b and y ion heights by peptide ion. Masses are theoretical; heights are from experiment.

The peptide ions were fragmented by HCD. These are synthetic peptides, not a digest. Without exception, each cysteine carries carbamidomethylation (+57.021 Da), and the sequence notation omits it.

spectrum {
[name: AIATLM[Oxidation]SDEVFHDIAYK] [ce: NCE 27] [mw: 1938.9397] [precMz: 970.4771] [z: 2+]
mass,Abundance,label
147.1128,23,y1
185.1284,41,b2
256.1656,24,b3
310.1761,40,y2
357.2133,48,b4
381.2133,48,y3
470.2973,15,b5
494.2973,29,y4
609.3243,31,y5
617.3327,14,b6
662.3144,4,y11^2+
704.3647,7,b7
723.8321,9,b13^2+
735.8321,31,y12^2+
746.3832,37,y6
780.3741,5,b14^2+
792.3741,39,y13^2+
815.8927,10,b15^2+
819.3917,7,b8
842.8980,79,y14^2+
878.4166,100,y15^2+
893.4516,53,y7
897.4244,3,b16^2+
934.9586,7,y16^2+
948.4343,10,b9
992.5200,26,y8
1047.5027,8,b10
1121.5626,23,y9
1194.5710,6,b11
1236.5895,24,y10
1323.6216,82,y11
1331.6300,9,b12
1446.6570,21,b13
1470.6570,69,y12
1559.7410,18,b14
1583.7410,21,y13
1630.7781,18,b15
1684.7887,11,y14
1755.8258,7,y15
1793.8414,6,b16
}

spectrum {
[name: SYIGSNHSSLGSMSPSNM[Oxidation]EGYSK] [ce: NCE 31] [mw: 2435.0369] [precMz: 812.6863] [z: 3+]
mass,Abundance,label
147.1128,21,y1
199.1077,7,y3^2+
234.1448,20,y2
251.1026,62,b2
397.2082,9,y3
454.2296,23,y4
514.7213,74,y9^2+
558.2373,19,y10^2+
583.2722,13,y5
595.7755,8,b12^2+
730.3076,10,y6
759.3420,13,b7
844.3505,15,y7
846.3741,9,b8
931.3826,23,y8
933.4061,14,b9
1028.4353,100,y9
1036.9360,9,y20^2+
1046.4901,9,b10
1103.5116,14,b11
1115.4674,38,y10
1190.5437,15,b12
1321.5841,8,b13
1408.6162,7,b14
}

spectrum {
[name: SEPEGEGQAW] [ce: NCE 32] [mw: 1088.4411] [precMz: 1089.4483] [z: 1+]
mass,Abundance,label
205.0972,17,y1
217.0819,12,b2
276.1343,28,y2
314.1347,7,b3
404.1928,3,y3
461.2143,5,y4
500.1987,7,b5
629.2413,18,b6
647.2784,14,y6
686.2628,7,b7
776.3210,4,y7
814.3214,15,b8
873.3737,100,y8
885.3585,9,b9
}

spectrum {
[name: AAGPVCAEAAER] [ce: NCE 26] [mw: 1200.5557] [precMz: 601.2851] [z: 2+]
mass,Abundance,label
143.0815,4,b2
175.1190,5,y1
200.1030,3,b3
297.1557,2,b4
304.1616,3,y2
375.1987,5,y3
396.2242,9,b5
403.6767,2,y7^2+
446.2358,9,y4
453.2109,1,y8^2+
501.7373,57,y9^2+
530.2480,100,y10^2+
556.2548,5,b6
565.7666,11,y11^2+
575.2784,14,y5
627.2919,3,b7
646.3155,26,y6
756.3345,2,b8
806.3461,54,y7
827.3716,1,b9
898.4088,1,b10
905.4146,10,y8
1002.4673,14,y9
1027.4513,1,b11
1059.4888,9,y10
}

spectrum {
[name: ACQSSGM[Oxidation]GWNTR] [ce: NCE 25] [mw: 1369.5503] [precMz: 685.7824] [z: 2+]
mass,Abundance,label
175.1190,9,y1
232.0750,78,b2
276.1666,17,y2
360.1336,27,b3
390.2096,26,y3
447.1656,9,b4
570.2485,43,y10^2+
633.3104,28,y5
650.2639,29,y11^2+
780.3458,8,y6
837.3672,50,y7
924.3992,72,y8
1011.4313,100,y9
1139.4899,55,y10
}

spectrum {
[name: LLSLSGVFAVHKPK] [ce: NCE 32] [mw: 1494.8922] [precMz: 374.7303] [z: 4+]
mass,Abundance,label
147.1128,29,y1
227.1754,89,b2
244.1656,80,y2
255.1634,34,y4^2+
276.1693,5,y7^3+
304.6976,35,y5^2+
314.2074,64,b3
340.2161,46,y6^2+
357.2100,4,y10^3+
372.2605,49,y3
413.7503,100,y7^2+
463.2845,8,y8^2+
491.7953,20,y9^2+
509.3195,55,y4
535.3113,10,y10^2+
571.3450,4,b6
608.3879,46,y5
679.4250,50,y6
826.4934,27,y7
982.5833,2,y9
1069.6152,2,y10
}

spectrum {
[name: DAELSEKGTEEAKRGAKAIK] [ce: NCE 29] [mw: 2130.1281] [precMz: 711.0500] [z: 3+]
mass,Abundance,label
147.1128,75,y1
187.0713,55,b2
260.1969,22,y2
316.1139,76,b3
331.2340,9,y3
429.1980,14,b4
516.2300,7,b5
536.3353,9,y10^2+
645.2726,7,b6
679.8912,65,y13^2+
743.9387,39,y14^2+
808.4600,26,y15^2+
851.9760,100,y16^2+
908.5180,39,y17^2+
936.4765,25,b18^2+
993.0186,47,b19^2+
}

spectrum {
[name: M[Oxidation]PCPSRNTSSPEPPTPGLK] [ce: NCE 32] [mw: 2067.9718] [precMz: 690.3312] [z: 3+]
mass,Abundance,label
147.1128,8,y1
245.0954,11,b2
260.1969,4,y2
306.6894,1,y6^2+
317.2183,2,y3
355.2158,35,y7^2+
405.1261,12,b3
414.2711,48,y4
430.1811,2,b7^2+
468.2635,9,y9^2+
480.7049,3,b8^2+
511.7795,1,y10^2+
524.2209,3,b9^2+
567.7369,3,b10^2+
612.3715,14,y6
616.2634,1,b11^2+
680.7847,5,b12^2+
709.4243,100,y7
729.3110,1,b13^2+
740.8914,1,y14^2+
745.3120,1,b6
784.4073,3,y15^2+
828.3613,1,b15^2+
832.9338,36,y16^2+
838.4669,5,y8
912.9491,10,y17^2+
935.5197,20,y9
960.4026,1,b8
961.4755,9,y18^2+
1022.5517,5,y10
1047.4346,4,b9
1109.5837,3,y11
1134.4667,12,b10
1360.5620,5,b12
}

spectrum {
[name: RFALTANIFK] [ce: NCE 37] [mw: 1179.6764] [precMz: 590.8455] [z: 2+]
mass,Abundance,label
147.1128,27,y1
294.1812,33,y2
304.1768,1,b2
330.6950,1,b6^2+
375.2139,2,b3
387.7165,1,b7^2+
407.2653,2,y3
444.2585,2,b8^2+
488.2980,8,b4
521.3082,1,y4
589.3456,12,b5
592.3453,1,y5
660.3828,27,b6
693.3930,1,y6
774.4257,100,b7
806.4771,1,y7
877.5142,1,y8
887.5098,24,b8
1024.5826,1,y9
1034.5781,7,b9
}